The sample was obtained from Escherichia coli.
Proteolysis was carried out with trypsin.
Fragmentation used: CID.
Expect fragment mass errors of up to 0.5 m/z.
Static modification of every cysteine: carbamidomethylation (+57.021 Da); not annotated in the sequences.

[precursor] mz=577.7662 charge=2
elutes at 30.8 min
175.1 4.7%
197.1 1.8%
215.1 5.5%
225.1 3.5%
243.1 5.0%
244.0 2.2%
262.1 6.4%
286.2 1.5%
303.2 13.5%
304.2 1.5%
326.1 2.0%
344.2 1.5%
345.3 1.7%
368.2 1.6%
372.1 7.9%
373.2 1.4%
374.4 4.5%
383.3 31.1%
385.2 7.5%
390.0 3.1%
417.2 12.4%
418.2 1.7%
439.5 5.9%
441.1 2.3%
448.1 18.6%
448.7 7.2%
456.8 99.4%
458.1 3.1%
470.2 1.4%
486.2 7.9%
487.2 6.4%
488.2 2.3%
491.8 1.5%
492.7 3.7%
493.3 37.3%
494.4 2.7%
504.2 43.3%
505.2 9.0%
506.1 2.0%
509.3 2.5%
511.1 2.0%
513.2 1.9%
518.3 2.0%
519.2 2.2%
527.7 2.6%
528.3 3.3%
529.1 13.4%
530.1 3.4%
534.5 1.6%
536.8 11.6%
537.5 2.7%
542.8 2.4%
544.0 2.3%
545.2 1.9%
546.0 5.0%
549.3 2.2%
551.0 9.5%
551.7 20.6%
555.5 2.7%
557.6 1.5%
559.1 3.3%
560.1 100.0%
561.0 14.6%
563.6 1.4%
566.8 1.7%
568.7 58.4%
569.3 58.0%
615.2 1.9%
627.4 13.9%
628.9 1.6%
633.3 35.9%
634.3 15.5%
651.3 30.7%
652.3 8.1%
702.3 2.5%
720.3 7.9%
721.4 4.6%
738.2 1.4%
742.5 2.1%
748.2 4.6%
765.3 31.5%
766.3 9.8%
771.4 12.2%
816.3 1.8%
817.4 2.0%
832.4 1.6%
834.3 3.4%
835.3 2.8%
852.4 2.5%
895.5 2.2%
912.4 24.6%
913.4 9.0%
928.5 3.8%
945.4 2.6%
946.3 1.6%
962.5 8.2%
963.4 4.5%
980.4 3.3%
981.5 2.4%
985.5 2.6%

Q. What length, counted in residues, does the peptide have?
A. The peptide has 9 residues.

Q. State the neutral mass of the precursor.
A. Evaluating 2 × (m/z − 1.00728) gives 1153.518 Da.

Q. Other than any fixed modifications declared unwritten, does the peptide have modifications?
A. Yes, the following: oxidation on M5.

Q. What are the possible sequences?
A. EIFNM[+15.9949]SNQR, 0.99

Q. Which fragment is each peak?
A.
175.1,y1+
303.2,y2+
417.2,y3+
504.2,y4+
651.3,y5+
765.3,y6+
383.3,y6++
912.4,y7+
456.8,y7++
243.1,b2+
852.4,b7+
980.4,b8+
225.1,b2-H2O+
372.1,b3-H2O+
633.3,b5-H2O+
720.3,b6-H2O+
834.3,b7-H2O+
962.5,b8-H2O+
215.1,a2+
568.7,prec-H2O++
373.2,b3-H2O+ M+1
418.2,y3+ M+1
505.2,y4+ M+1
652.3,y5+ M+1
766.3,y6+ M+1
913.4,y7+ M+1
981.5,b8+ M+1

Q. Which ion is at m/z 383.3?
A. Identity of m/z 383.3: y6++ - the last 6 residues (NMSNQR), charge 2+.

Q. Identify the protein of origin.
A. Flavohemoprotein (hmp, Q7ABK6), residues 41 to 49.

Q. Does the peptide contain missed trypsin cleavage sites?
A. Missed cleavages: none.